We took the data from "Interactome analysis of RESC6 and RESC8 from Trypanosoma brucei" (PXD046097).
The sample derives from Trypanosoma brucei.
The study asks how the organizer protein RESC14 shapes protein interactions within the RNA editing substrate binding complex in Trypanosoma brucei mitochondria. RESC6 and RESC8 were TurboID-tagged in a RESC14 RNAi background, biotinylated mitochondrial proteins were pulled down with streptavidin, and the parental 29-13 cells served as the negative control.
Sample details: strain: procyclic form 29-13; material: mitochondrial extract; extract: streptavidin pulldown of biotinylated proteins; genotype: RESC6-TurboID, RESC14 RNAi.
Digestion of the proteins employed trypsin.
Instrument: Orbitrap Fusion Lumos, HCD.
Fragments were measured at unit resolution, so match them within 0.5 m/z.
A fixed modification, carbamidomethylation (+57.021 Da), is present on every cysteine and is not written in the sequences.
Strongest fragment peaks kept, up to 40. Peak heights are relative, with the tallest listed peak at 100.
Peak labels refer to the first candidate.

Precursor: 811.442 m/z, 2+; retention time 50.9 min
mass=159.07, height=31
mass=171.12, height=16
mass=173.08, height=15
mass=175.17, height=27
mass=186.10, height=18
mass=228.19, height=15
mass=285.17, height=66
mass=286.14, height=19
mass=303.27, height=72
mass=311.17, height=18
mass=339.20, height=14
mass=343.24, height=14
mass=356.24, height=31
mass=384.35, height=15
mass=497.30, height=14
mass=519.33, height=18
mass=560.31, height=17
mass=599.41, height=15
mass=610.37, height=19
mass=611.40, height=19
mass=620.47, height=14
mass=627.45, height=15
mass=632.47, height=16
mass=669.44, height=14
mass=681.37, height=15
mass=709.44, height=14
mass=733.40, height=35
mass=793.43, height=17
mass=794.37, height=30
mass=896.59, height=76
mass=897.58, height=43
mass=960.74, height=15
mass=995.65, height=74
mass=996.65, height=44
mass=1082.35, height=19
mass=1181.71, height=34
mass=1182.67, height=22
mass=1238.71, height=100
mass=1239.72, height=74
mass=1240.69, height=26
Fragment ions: 159.07 = imm. W | 171.12 = b2 | 175.17 = y1 | 285.17 = b3 | 303.27 = y2 | 356.24 = a4 | 384.35 = b4 | 519.33 = y4 | 599.41 = a6 | 610.37 = b6-NH3 | 627.45 = b6 | 632.47 = y5 | 669.44 = y11++ | 709.44 = b7-NH3 | 733.40 = y6 | 896.59 = y7 | 897.58 = y7 isotope | 995.65 = y8 | 996.65 = y8 isotope | 1181.71 = y9 | 1182.67 = y9 isotope | 1238.71 = y10 | 1239.72 = y10 isotope
Leading candidate: LGNVGWVYTITDKR (almost certain, 99%)
Theoretical neutral mass: 1620.8624 Da
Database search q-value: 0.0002
Protein match: ATP-dependent RNA helicase (Tb04.1H19.1490, D6XFK8)
Organism: Trypanosoma brucei
Order taken from the database: L1-G2, T11-D12